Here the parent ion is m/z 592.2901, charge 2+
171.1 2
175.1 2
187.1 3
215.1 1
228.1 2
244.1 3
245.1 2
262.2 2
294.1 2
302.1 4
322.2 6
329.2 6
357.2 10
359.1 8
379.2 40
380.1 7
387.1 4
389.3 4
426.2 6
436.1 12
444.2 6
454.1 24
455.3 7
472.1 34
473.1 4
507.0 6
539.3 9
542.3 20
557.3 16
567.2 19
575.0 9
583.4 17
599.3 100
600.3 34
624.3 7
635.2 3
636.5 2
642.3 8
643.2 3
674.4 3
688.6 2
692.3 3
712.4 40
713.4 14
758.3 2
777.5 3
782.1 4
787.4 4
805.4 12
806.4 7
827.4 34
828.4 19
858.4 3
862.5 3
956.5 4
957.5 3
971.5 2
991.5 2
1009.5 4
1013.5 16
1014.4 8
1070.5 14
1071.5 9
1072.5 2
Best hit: LGGEDIGYGFR [high]
PTMs: none; Monoisotopic mass: 1182.5669 Da; Mass error: -1.1 ppm; Matched intensity: 85%
Fragment annotation: 175.1 = y1, 322.2 = y2, 379.2 = y3, 542.3 = y4, 599.3 = y5, 712.4 = y6, 827.4 = y7, 956.5 = y8, 1013.5 = y9, 1070.5 = y10, 171.1 = b2, 228.1 = b3, 357.2 = b4, 472.1 = b5, 642.3 = b7, 805.4 = b8, 862.5 = b9, 1009.5 = b10, 454.1 = b5-H2O, 567.2 = b6-H2O, 624.3 = b7-H2O, 787.4 = b8-H2O, 991.5 = b10-H2O, 329.2 = a4, 444.2 = a5, 557.3 = a6, 777.5 = a8, 583.4 = precursor-H2O^2, 380.1 = y3 isotope, 455.3 = b5-H2O isotope, 473.1 = b5 isotope, 600.3 = y5 isotope, 643.2 = b7 isotope, 713.4 = y6 isotope, 806.4 = b8 isotope, 828.4 = y7 isotope, 957.5 = y8 isotope, 1014.4 = y9 isotope, 1071.5 = y10 isotope

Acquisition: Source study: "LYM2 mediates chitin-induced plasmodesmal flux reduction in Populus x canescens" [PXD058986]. The sample under study is from Populus tremula x Populus alba. Conditions of this sample: strain: INRA 717-1B4; material: leaf; extract: chitin bead affinity pull-down, SDS-PAGE gel slice in-gel tryptic digest. Proteolytic enzyme: trypsin. Instrument used: LTQ Orbitrap Velos. Fragment masses are of low resolution, good to about 0.5 m/z.